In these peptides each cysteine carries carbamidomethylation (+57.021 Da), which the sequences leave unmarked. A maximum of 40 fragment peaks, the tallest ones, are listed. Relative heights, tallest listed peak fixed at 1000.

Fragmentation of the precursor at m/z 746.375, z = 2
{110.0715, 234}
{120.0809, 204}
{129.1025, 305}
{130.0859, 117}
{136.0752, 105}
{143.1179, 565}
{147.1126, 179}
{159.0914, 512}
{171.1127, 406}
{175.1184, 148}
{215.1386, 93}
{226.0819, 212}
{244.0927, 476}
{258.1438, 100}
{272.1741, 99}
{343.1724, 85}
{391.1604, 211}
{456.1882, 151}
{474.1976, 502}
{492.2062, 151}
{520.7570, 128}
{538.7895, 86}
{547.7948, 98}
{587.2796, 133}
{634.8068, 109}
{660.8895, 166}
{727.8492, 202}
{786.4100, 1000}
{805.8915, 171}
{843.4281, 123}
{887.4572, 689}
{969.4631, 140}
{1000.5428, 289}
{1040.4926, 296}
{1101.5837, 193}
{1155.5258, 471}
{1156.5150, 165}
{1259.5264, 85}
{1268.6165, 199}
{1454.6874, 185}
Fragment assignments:
  175.1184 y(1)
  786.4100 y(7)
  887.4572 y(8)
  1000.5428 y(9)
  1101.5837 y(10)
  244.0927 b(2)
  391.1604 b(3)
  492.2062 b(4)
  226.0819 b(2)-H2O
  474.1976 b(4)-H2O
  587.2796 b(5)-H2O
  215.1386 internal TI
  120.0809 immonium F
Possible peptides:
1. [Formyl]-SQFTITPGSEQIR, probability 0.80
2. S[Formyl]QFTITPGSEQIR, probability 0.10
Source protein: Aconitate hydratase, mitochondrial (Aco2, Q99KI0); Protein positions: 412-424; Organism: Mus musculus; Measured neutral mass: 1490.735 Da

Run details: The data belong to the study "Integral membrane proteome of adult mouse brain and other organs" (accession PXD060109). The specimen is from Mus musculus. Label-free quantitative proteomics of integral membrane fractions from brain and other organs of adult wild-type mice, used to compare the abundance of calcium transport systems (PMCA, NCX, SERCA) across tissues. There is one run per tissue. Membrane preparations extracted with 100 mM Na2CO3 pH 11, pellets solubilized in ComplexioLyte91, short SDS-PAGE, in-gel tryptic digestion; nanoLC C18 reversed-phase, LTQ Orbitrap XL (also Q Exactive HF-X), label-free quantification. Recorded for this sample: genotype: wild type; material: heart; extract: integral membrane fraction (carbonate-extracted); time: adult. Digestion enzyme: trypsin.